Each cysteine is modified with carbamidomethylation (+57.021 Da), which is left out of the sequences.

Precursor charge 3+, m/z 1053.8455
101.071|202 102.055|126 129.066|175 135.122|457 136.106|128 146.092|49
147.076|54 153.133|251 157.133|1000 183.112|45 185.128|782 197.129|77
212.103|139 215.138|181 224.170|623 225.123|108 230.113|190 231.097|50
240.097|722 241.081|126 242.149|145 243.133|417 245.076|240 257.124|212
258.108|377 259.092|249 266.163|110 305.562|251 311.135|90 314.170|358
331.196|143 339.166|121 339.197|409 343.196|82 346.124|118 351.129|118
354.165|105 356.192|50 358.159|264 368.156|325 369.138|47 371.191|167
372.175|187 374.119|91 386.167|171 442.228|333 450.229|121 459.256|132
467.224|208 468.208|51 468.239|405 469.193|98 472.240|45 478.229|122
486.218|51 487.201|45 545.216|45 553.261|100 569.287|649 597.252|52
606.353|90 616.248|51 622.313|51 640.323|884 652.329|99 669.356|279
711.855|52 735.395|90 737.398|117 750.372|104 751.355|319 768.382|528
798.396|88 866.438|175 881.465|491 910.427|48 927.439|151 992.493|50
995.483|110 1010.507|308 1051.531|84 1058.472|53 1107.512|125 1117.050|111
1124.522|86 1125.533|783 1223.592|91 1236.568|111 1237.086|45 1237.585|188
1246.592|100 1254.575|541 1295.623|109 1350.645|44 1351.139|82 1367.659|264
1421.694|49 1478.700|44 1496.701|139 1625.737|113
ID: ALEQQVEEMK(+6.02)TQLEELEDELQATEDAK(+6.02) (secure)
Elemental formula: C119[13C]12H215N33O54S
Calculated mass: 3158.5215 Da
Mass error: -2.2 ppm
Explained intensity: 85%
Cleavages seen: 23 of 26
Taxon: Mus musculus
Measured neutral mass: 3158.515 Da
Fragment ions:
- imm Q, 101.071
- imm E, 102.055
- y1-H2O, 135.122
- y1-NH3, 136.106
- y1, 153.133
- a2, 157.133
- b2, 185.128
- int TQ-H2O, 212.103
- int LE-CO, 215.138
- y2, 224.170
- int LE-H2O, 225.123
- int TQ, 230.113
- int TE, 231.097
- int EQ-H2O, 240.097
- int EE-H2O, 241.081
- int QL, 242.149
- int LE, 243.133
- int ED, 245.076
- int QQ, 257.124
- int EQ, 258.108
- int EE, 259.092
- int MK(+6.02), 266.163
- b3, 314.170
- y3, 339.197
- int TQL, 343.196
- int TED, 346.124
- int LEE-H2O, 354.165
- int QQV, 356.192
- int VEE, 358.159
- int EQQ-H2O, 368.156
- int LEQ, 371.191
- int LEE, 372.175
- int EDE, 374.119
- int EQQ, 386.167
- b4, 442.228
- y4-H2O, 450.229
- y4, 468.239
- int TQLE, 472.240
- int QVEE, 486.218
- int ELED, 487.201
- b5-NH3, 553.261
- y5, 569.287
- y6-H2O, 622.313
- y6, 640.323
- b6-NH3, 652.329
- b6, 669.356
- y7-H2O, 750.372
- y7-NH3, 751.355
- y7, 768.382
- b7, 798.396
- y8, 881.465
- b8, 927.439
- y9-H2O, 992.493
- y9, 1010.507
- y18²⁺, 1051.531
- b9, 1058.472
- y19²⁺, 1117.050
- y10, 1125.533
- y11-H2O, 1236.568
- y21-H2O²⁺, 1237.086
- y21-NH3²⁺, 1237.585
- y11, 1254.575
- y22²⁺, 1295.623
- y12-NH3, 1350.645
- y23-NH3²⁺, 1351.139
- y12, 1367.659
- b12, 1421.694
- y13-H2O, 1478.700
- y13, 1496.701
- y14, 1625.737

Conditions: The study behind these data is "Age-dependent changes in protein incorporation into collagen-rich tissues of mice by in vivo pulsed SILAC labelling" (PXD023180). The sample analysed here came from Mus musculus. The sample: treatment: pulsed SILAC heavy lysine diet. Protease for the digest: trypsin. The technique used to fragment the peptides was HCD.